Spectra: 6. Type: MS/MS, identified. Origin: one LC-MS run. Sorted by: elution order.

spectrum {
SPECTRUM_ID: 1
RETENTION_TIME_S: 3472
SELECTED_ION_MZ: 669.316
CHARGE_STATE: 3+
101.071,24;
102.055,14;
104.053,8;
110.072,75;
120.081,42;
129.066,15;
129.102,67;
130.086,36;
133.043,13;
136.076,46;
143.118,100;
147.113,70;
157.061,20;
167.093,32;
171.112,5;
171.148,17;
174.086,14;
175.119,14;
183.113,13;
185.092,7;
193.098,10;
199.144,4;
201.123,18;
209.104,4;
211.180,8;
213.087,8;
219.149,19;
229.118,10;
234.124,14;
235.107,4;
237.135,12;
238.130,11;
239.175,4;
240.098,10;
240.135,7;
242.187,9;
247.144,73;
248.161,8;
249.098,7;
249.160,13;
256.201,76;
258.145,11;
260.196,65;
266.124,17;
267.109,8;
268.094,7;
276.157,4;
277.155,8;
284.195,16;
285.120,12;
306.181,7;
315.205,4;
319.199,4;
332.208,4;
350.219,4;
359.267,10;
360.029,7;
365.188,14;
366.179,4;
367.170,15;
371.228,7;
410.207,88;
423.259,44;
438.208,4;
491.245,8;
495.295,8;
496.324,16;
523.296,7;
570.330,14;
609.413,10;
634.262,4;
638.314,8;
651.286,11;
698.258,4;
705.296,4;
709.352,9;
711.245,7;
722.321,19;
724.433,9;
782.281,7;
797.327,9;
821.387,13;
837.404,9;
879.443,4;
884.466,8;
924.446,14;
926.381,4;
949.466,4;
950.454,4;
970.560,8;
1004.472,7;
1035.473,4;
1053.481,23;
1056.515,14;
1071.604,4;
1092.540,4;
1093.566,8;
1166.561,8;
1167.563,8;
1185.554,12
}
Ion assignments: immonium Q (101.071), immonium E (102.055), immonium H (110.072), a1+ (129.066), y1-H2O+ (129.102), y1-NH3+ (130.086), immonium C(cam) (133.043), y1+ (147.113), b1+ (157.061), y2-H2O+ (242.187), y2+ (260.196), b2-H2O+ (267.109), b2-NH3+ (268.094), b2+ (285.120), internal IHV (350.219), y3+ (359.267), internal DIH (366.179), internal TQH (367.170), internal TQHA (438.208), y8-H2O++ (491.245), y4+ (496.324), y5+ (609.413), b5-NH3+ (634.262), b5+ (651.286), b6-NH3+ (705.296), b6+ (722.321), y6+ (724.433), b7+ (821.387), y7+ (884.466), y9+ (1056.515), y10+ (1185.554)
Ranked matches:
#1 (+27.99)-QQTQHAVEGDC(+57.02)DIHVLK [0.90]
PTMs: formylation on the N-terminus and carbamidomethylation on C11
Organism: Bos taurus
Neutral mass: 2004.926 Da
Order not shown by the fragments: T3-H5, G9-D10

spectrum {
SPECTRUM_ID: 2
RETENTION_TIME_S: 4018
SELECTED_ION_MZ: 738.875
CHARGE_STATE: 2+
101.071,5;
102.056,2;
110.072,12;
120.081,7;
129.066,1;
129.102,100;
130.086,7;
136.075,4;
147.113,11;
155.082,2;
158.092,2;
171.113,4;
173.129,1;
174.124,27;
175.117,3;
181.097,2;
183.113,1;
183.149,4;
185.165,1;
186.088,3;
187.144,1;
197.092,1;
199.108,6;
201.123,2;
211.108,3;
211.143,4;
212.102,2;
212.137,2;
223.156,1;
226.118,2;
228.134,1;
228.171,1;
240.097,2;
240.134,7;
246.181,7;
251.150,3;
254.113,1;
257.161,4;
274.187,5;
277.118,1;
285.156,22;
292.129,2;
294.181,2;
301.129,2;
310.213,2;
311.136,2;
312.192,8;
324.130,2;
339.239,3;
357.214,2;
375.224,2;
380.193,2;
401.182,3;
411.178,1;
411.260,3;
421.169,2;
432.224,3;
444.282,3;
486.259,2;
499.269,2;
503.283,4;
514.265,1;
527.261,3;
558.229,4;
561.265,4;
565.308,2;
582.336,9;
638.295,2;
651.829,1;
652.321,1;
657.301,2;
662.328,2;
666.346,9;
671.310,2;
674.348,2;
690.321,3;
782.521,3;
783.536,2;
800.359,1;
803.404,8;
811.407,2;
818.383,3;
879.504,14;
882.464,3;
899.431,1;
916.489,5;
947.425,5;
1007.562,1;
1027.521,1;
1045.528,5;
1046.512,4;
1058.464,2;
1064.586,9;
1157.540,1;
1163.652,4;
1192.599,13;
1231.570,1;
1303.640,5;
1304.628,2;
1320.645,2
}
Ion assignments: immonium Q (101.071), immonium E (102.056), immonium H (110.072), immonium F (120.081), a1+ (129.102), y1-NH3+ (130.086), immonium Y (136.075), y1+ (147.113), internal LH-CO (223.156), y2-H2O+ (228.171), y2+ (246.181), internal LH (251.150), a2+ (257.161), internal FE (277.118), b2+ (285.156), internal YQ (292.129), internal HY (301.129), y3-H2O+ (357.214), y3+ (375.224), internal ELH (380.193), internal YQE (421.169), b3+ (432.224), y4-NH3+ (486.259), y4+ (503.283), y8-H2O++ (514.265), internal FELH (527.261), internal HYQE (558.229), b4+ (561.265), y10-H2O++ (651.829), y10-NH3++ (652.321), y5+ (666.346), b5+ (674.348), y6+ (803.404), b6+ (811.407), y7+ (916.489), y8-H2O+ (1027.521), y8+ (1045.528), y9+ (1192.599), b9+ (1231.570), y10-NH3+ (1303.640), y10+ (1320.645)
Ranked matches:
#1 (+57.02)-VQFELHYQEVK [0.90]
PTMs: carbamidomethylation on the N-terminus
Neutral mass: 1475.735 Da
Order not shown by the fragments: none

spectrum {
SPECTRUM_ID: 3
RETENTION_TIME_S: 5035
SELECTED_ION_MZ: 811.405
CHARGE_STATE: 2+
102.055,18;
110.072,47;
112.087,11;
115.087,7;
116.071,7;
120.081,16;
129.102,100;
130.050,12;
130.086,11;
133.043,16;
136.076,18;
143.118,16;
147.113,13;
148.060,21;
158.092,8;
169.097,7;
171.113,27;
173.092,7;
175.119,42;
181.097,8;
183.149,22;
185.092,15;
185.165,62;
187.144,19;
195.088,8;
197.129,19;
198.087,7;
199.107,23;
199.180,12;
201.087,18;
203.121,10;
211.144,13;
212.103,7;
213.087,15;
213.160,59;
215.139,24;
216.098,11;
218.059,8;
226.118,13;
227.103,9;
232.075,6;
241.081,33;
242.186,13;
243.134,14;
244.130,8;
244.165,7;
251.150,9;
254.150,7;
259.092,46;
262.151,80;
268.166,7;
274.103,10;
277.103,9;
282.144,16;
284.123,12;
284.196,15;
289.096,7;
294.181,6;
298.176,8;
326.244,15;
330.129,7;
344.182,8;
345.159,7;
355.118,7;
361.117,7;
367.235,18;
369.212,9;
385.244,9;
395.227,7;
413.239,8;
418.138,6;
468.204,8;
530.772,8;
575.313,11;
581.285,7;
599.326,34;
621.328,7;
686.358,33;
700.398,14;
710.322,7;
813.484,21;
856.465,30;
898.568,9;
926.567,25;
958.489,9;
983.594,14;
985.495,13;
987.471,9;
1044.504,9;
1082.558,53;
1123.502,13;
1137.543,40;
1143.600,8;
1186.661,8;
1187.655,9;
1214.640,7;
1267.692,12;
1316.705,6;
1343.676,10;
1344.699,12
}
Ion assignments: immonium E (102.055), immonium R-NH3 (112.087), y1-H2O+ (130.050), immonium C(cam) (133.043), y1+ (148.060), a2+ (187.144), b2-H2O+ (197.129), b2+ (215.139), y2-H2O+ (259.092), y2+ (277.103), b6+ (700.398), b7+ (813.484), a8+ (898.568), b8+ (926.567), b9+ (983.594)
Ranked matches:
#1 ITLRSELLGC(+57.02)AEEE as its M+2 isotope [0.99]
PTMs: carbamidomethylation on C10
Organism: Mus musculus
Neutral mass: 1620.795 Da (M+2 peak)
Order not shown by the fragments: I1-T2, L3-E6, C10-E12

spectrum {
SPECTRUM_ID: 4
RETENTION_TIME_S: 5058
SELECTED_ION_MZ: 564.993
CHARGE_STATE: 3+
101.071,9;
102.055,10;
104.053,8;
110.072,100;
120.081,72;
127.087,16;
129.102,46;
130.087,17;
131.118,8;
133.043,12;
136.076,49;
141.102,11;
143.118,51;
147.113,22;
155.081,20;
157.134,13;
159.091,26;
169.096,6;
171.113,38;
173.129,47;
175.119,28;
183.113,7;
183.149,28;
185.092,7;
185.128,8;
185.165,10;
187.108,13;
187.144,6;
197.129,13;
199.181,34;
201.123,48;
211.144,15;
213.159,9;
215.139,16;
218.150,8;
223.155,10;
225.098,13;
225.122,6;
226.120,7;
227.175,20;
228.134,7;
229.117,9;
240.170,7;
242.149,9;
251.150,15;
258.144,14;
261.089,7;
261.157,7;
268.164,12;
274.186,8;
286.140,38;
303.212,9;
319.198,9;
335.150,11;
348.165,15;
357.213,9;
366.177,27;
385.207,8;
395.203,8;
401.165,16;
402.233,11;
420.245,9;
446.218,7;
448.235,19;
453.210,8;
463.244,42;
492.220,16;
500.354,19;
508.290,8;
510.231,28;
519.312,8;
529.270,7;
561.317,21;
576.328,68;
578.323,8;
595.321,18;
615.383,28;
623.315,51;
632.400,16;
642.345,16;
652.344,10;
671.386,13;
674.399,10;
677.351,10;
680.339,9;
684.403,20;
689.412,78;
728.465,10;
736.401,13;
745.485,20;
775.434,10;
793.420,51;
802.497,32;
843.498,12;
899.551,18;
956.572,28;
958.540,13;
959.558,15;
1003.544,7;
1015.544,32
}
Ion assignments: immonium H (110.072), y1-H2O+ (129.102), y1-NH3+ (130.087), immonium C(cam) (133.043), y1+ (147.113), a2+ (201.123), b2+ (229.117), internal SGL (258.144), internal IGP (268.164), y2+ (303.212), b3-H2O+ (348.165), b3+ (366.177), internal IHSG (395.203), y3-NH3+ (446.218), b4+ (453.210), y3+ (463.244), b5-H2O+ (492.220), b5+ (510.231), y4+ (576.328), a6+ (595.321), b6+ (623.315), y5+ (689.412), b7+ (736.401), b8+ (793.420), y6+ (802.497), y7+ (899.551), y8+ (956.572)
Ranked matches:
#1 DIHSGLIGPLLIC(+57.02)RK as its M+1 isotope [0.99]
PTMs: carbamidomethylation on C13
Organism: Mus musculus
Neutral mass: 1691.957 Da (M+1 peak)
Order not shown by the fragments: D1-I2

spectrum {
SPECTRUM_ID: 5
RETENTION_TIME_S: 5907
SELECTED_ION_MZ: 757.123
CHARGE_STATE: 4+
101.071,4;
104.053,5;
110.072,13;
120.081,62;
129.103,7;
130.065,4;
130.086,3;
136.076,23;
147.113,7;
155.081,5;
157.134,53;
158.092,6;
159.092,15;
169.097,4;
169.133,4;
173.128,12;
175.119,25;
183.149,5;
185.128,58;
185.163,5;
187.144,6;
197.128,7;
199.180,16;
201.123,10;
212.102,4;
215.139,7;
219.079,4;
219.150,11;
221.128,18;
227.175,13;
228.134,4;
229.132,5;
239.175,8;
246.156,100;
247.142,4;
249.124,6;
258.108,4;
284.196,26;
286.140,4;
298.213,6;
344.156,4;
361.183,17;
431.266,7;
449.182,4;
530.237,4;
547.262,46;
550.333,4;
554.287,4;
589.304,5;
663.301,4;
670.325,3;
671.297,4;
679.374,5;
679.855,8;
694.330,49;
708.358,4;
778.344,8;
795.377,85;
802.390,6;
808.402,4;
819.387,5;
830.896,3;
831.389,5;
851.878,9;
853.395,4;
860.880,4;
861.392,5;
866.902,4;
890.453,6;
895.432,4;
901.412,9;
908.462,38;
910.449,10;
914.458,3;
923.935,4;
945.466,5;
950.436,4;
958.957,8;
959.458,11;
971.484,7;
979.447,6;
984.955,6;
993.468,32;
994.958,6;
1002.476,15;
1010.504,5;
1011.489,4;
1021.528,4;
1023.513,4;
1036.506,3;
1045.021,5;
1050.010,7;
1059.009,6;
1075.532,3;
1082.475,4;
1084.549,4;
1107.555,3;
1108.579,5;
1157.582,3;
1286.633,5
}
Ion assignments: immonium Q (101.071), immonium H (110.072), immonium F (120.081), a2+ (157.134), y1-NH3+ (158.092), immonium W (159.092), internal SI-CO (173.128), y1+ (175.119), b2+ (185.128), internal LT-CO (187.144), internal LT-H2O (197.128), internal IL-CO (199.180), internal SI (201.123), internal LT (215.139), internal VF-CO (219.150), internal TF-CO (221.128), internal IL (227.175), y2-NH3+ (229.132), y2+ (246.156), internal VF (247.142), internal TF (249.124), b3+ (284.196), y3-NH3+ (344.156), y3+ (361.183), b4+ (431.266), internal FWD (449.182), y4-NH3+ (530.237), y4+ (547.262), y5+ (694.330), y6-NH3+ (778.344), y6+ (795.377), b14++ (802.390), y16++ (808.402), b15++ (830.896), y7-H2O+ (890.453), y7+ (908.462), b19++ (958.957), b19++ 13C (959.458), b20++ (1002.476), b9+ (1011.489), b21-H2O++ (1050.010), b21++ (1059.009), y9+ (1108.579)
Ranked matches:
#1 ALVFVDNHDNQRGHGAGGASILTFWDAR as its M+1 isotope [0.95]
PTMs: none
Neutral mass: 3024.463 Da (M+1 peak)
Order not shown by the fragments: A1-L2, V5-D9, N10-R12, G13-H14, A16-A19

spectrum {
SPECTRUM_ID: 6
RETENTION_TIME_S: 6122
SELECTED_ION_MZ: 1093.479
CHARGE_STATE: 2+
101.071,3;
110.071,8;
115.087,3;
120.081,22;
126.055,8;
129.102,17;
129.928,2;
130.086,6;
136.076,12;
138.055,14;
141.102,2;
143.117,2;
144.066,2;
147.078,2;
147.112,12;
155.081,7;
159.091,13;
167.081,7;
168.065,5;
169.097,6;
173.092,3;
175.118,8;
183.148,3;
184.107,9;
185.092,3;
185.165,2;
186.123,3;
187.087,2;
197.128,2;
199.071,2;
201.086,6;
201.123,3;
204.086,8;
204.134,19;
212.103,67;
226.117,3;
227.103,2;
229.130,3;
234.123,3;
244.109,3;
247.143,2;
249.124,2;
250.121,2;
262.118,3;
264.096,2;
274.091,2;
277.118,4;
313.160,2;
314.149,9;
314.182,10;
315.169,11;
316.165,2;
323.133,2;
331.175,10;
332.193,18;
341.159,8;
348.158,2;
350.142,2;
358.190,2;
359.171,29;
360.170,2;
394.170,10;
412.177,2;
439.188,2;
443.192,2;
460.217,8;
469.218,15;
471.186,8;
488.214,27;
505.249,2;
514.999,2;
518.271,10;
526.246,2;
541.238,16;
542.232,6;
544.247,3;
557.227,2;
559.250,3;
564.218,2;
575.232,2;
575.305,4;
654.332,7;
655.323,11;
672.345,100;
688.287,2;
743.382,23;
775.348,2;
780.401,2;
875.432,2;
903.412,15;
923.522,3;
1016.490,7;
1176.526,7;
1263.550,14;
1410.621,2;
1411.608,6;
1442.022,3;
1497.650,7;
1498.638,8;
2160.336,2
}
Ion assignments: immonium Q (101.071), immonium F (120.081), y1-H2O+ (129.102), y1-NH3+ (130.086), internal AP-CO (141.102), y1+ (147.112), internal PG (155.081), immonium W (159.091), internal AP (169.097), a2+ (173.092), internal PN-CO (184.107), y2-H2O+ (186.123), b2+ (201.086), y2+ (204.134), internal PN (212.103), internal APG (226.117), internal NF-CO (234.123), internal GW (244.109), internal FE-CO (249.124), internal NF (262.118), internal FE (277.118), y3-H2O+ (314.182), y3-NH3+ (315.169), y3+ (332.193), internal PGW (341.159), internal PNF (359.171), b4-H2O+ (394.170), b4+ (412.177), internal PGWQ (469.218), internal PNFE (488.214), y4+ (518.271), b5-H2O+ (541.238), b5+ (559.250), y6-NH3+ (655.323), y6+ (672.345), b6+ (688.287), y7+ (743.382), y8+ (903.412), y9+ (1016.490), y10+ (1176.526), y11+ (1263.550), y12+ (1410.621), y13+ (1497.650)
Ranked matches:
#1 EAPNFESFSC(+57.02)LC(+57.02)APGWQGK as its M+1 isotope [0.99]
PTMs: carbamidomethylation on C10 and carbamidomethylation on C12
Organism: Mus musculus
Neutral mass: 2184.943 Da (M+1 peak)
Order not shown by the fragments: E1-A2, P3-N4, P14-G15

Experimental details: The study covers Homo sapiens and Mus musculus. The sample: strain: Pan02 (pancreatic cancer cell line); material: exosomes from cell culture supernatant; extract: sequential ultracentrifugation, tryptic digest. Proteolysis: trypsin. Fragmentation was done with HCD.